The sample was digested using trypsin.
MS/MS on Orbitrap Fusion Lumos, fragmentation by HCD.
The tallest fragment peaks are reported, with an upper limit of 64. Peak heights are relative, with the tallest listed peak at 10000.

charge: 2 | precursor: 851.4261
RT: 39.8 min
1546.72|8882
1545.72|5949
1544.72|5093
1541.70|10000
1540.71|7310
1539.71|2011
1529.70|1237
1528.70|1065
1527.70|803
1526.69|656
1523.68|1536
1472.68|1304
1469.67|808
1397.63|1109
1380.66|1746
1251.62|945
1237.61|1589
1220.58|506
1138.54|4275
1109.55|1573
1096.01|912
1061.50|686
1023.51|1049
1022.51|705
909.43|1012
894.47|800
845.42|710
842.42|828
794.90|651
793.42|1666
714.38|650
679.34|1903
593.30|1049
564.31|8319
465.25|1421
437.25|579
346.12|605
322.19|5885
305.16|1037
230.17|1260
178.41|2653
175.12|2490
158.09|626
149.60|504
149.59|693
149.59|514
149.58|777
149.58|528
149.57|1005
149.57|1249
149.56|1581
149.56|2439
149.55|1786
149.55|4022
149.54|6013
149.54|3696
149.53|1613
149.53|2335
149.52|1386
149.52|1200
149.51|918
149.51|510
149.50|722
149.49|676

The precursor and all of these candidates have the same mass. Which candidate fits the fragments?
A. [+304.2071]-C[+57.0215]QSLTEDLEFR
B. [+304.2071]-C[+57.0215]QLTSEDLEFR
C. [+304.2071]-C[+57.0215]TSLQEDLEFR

[+304.2071]-C[+57.0215]QSLTEDLEFR, labeled A. Ion matches (b and y): 16 for A, 14 for B and 12 for C.

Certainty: high, 99%
Fragment matches: 158.09: y1-NH3; 175.12: y1; 305.16: y2-NH3; 322.19: y2; 346.12: int. TED; 437.25: a1; 465.25: b1; 564.31: y4; 593.30: b2; 679.34: y5; 793.42: b4; 842.42: prec-H2O 2+; 894.47: b5; 909.43: y7; 1022.51: y8; 1023.51: b6; 1109.55: y9; 1138.54: b7; 1220.58: y10-NH3; 1237.61: y10; 1251.62: b8; 1380.66: b9